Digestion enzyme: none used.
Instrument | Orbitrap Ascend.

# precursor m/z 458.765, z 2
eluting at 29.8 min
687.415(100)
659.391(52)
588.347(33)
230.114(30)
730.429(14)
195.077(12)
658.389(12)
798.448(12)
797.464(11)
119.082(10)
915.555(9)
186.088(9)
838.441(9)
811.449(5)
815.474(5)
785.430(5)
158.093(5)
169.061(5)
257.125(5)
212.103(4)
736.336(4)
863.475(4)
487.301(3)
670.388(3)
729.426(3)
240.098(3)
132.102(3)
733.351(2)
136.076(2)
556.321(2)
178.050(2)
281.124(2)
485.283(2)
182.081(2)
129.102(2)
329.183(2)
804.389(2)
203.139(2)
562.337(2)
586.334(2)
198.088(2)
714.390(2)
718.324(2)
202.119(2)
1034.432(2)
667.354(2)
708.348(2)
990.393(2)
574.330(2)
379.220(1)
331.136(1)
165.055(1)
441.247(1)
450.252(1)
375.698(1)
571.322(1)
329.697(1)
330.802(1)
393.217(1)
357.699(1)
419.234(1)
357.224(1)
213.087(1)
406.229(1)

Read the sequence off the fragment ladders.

The precursor ion at m/z 458.765 carries charge 2+, so its neutral mass is 915.515 Da.

With water plus a proton (19.018) as the starting point, the y ladder from the C-terminus reads:
y1 132.102: +113.084 = L/I
y2 203.139: +71.037 = A
y4 487.301: +284.162 = a gap that may be Q + R (this step gives no order)
y5 588.347: +101.046 = T
y6 687.415: +99.068 = V
y7 815.474: +128.059 = Q
Between the last y ion and the whole peptide (MH+): 101.05 = T

b fragments, read from the N-terminus, starting with one proton (1.007):
b2 230.114: +229.107 = a gap that may be Q + T (this step gives no order)
b3 329.183: +99.069 = V
b5 586.334: +257.151 = a gap that may be E + K, or R + T (this step gives no order)
b6 714.390: +128.056 = Q
b7 785.430: +71.040 = A
MH+ - H2O - last b ion: 113.08 = L/I

Given the precursor mass, the b ion at 586.334 and the y ion at 487.301 break bonds that are 156.10 apart: R

With a calculated mass of 915.514 Da, TQVTRQAL is the matched peptide. The ladders do not distinguish L from I.

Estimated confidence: 99%
Annotated peaks: 132.102 = y1+, 203.139 = y2+, 487.301 = y4+, 588.347 = y5+, 687.415 = y6+, 815.474 = y7+, 230.114 = b2+, 329.183 = b3+, 586.334 = b5+, 714.390 = b6+, 357.699 = b6++, 785.430 = b7+, 393.217 = b7++, 571.322 = y5-NH3+, 670.388 = y6-NH3+, 797.464 = y7-H2O+, 798.448 = y7-NH3+, 212.103 = b2-H2O+, 213.087 = b2-NH3+, 202.119 = a2+, 450.252 = parent-NH3++, 357.224 = int. VTR, 485.283 = int. QVTR